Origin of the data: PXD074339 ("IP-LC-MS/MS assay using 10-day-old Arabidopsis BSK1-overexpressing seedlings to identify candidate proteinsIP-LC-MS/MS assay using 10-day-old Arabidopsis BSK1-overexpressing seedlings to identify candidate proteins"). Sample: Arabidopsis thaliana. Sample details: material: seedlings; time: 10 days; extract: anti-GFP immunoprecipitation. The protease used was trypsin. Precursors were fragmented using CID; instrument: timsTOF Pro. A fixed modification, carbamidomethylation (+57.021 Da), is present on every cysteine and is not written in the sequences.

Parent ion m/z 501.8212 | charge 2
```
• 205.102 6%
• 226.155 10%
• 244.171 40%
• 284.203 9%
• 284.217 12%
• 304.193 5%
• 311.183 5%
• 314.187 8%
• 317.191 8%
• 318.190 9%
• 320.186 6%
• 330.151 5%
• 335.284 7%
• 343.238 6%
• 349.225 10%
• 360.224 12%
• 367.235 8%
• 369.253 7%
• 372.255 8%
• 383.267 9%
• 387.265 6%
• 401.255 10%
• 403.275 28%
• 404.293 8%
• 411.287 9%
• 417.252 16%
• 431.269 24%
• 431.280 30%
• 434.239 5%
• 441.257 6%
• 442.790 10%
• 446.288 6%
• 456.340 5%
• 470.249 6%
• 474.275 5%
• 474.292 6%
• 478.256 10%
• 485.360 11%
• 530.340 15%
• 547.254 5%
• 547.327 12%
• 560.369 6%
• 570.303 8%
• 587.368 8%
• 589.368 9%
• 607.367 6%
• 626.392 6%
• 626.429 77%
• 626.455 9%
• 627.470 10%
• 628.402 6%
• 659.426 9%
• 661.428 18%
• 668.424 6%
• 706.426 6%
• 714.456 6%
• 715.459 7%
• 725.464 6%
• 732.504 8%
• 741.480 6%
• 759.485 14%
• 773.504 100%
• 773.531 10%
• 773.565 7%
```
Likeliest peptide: TKFGLIVPK (prob. 0.99)
PTMs: none | Formula: C49H83N11O11 | Theoretical neutral mass: 1001.6274 Da | Precursor error: +0.5 ppm | Intensity explained: 42% | Backbone bonds with an ion: 6 of 8 | Taxon: Arabidopsis thaliana | Measured neutral mass: 1001.628 Da | Order not shown by the fragments: T1-K2, P8-K9
Ion assignments: 226.155 [y2-H2O] | 244.171 [y2] | 343.238 [y3] | 349.225 [a3] | 383.267 [internal GLIV] | 431.269 [internal FGLI] | 434.239 [b4] | 442.790 [y8-NH3 2+] | 547.327 [b5] | 626.429 [y6] | 741.480 [b7-H2O] | 759.485 [b7] | 773.504 [y7]